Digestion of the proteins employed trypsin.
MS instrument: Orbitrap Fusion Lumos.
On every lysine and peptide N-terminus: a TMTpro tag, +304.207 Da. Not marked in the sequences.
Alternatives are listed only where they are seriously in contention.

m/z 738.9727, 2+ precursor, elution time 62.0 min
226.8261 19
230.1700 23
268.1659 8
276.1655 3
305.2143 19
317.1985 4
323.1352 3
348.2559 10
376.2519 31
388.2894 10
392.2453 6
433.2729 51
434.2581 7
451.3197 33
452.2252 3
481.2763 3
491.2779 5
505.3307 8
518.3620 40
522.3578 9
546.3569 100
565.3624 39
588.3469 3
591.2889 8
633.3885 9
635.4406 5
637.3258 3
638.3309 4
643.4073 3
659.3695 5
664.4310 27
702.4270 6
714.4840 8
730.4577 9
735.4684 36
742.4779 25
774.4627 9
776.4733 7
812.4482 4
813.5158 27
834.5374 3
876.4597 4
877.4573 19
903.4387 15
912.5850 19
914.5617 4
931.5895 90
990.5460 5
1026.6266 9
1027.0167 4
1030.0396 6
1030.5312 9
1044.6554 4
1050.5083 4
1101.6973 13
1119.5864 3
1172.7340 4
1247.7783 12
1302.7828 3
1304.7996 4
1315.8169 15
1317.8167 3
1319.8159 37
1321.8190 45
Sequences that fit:
#1 AGLPVAVNK (near certain, 99%)
Molecular formula: C55[13C]14H119N13[15N]4O17
Theoretical neutral mass: 1475.9321 Da
Precursor mass error: -0.8 ppm
Intensity explained: 63%
Bond coverage: 8 of 8
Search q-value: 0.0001
Order not shown by the fragments: none
Peak annotations:
226.8261 19 ?
230.1700 23 ?
268.1659 8 internal-GLP
276.1655 3 ?
305.2143 19 tag ion
317.1985 4 ?
323.1352 3 ?
348.2559 10 a1
376.2519 31 b1
388.2894 10 ?
392.2453 6 ?
433.2729 51 b2
434.2581 7 ?
451.3197 33 y1
452.2252 3 ?
481.2763 3 internal-PVAVN
491.2779 5 ?
505.3307 8 ?
518.3620 40 a3
522.3578 9 ?
546.3569 100 b3
565.3624 39 y2
588.3469 3 ?
591.2889 8 ?
633.3885 9 ?
635.4406 5 ?
637.3258 3 ?
638.3309 4 ?
643.4073 3 b4
659.3695 5 ?
664.4310 27 y3
702.4270 6 ?
714.4840 8 a5
730.4577 9 p-NH3²⁺
735.4684 36 y4
742.4779 25 b5
774.4627 9 ?
776.4733 7 ?
812.4482 4 ?
813.5158 27 b6
834.5374 3 y5
876.4597 4 ?
877.4573 19 ?
903.4387 15 ?
912.5850 19 b7
914.5617 4 y6-NH3
931.5895 90 y6
990.5460 5 ?
1026.6266 9 b8
1027.0167 4 ?
1030.0396 6 ?
1030.5312 9 ?
1044.6554 4 ?
1050.5083 4 ?
1101.6973 13 y8
1119.5864 3 ?
1172.7340 4 ?
1247.7783 12 ?
1302.7828 3 ?
1304.7996 4 ?
1315.8169 15 ?
1317.8167 3 ?
1319.8159 37 ?
1321.8190 45 ?